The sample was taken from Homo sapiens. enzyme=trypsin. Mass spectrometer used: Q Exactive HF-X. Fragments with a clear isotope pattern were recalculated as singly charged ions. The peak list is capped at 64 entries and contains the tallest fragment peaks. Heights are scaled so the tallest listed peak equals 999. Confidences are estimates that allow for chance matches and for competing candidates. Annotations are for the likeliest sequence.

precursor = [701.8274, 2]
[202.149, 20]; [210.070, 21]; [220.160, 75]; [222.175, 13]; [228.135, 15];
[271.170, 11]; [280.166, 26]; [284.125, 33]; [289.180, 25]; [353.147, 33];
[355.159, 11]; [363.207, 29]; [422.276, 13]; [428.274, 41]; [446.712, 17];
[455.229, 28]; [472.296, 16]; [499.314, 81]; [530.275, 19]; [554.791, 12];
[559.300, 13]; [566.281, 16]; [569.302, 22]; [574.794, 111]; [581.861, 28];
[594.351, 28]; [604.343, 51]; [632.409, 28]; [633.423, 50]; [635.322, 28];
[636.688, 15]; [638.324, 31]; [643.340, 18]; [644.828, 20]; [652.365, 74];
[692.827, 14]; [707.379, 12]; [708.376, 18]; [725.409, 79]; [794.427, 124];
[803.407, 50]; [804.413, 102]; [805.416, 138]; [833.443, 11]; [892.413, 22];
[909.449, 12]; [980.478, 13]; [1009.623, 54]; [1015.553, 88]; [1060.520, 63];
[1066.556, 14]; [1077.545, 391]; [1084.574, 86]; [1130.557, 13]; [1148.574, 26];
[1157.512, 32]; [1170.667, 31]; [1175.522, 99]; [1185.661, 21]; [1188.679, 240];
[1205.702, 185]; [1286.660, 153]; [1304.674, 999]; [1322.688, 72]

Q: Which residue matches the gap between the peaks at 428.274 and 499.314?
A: The spacing comes out at 71.040. That corresponds to alanine (A), residue mass 71.037.

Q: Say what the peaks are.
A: b3 228.135; internal-PAD 284.125; y6^2+ 363.207; y3 428.274; y7^2+ 446.712; y8-H3PO4^2+ 455.229; y4 499.314; y11-H3PO4^2+ 574.794; precursor-H2O^2+ 692.827; y6-NH3 708.376; y6 725.409; y7-H3PO4 794.427; y7 892.413; y8-H3PO4 909.449; y9-H3PO4 980.478; y10-H3PO4 1077.545; b12-H3PO4 1130.557; y11-H3PO4 1148.574; y10-H2O 1157.512; y10 1175.522

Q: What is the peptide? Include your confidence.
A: GVAPADS(ph)PEAPRR
Est. probability: 0.99
Other candidates: n/a

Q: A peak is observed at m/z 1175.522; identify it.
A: You are looking at y10 at m/z 1175.522, which corresponds to the last 10 residues (PADSPEAPRR), charge 1+.

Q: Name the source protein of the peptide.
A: Ankyrin repeat and IBR domain-containing protein 1 (ANKIB1, Q9P2G1), residues 731 to 743.

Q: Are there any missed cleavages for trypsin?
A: 1, C-terminal to R12.

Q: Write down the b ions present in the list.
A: b3.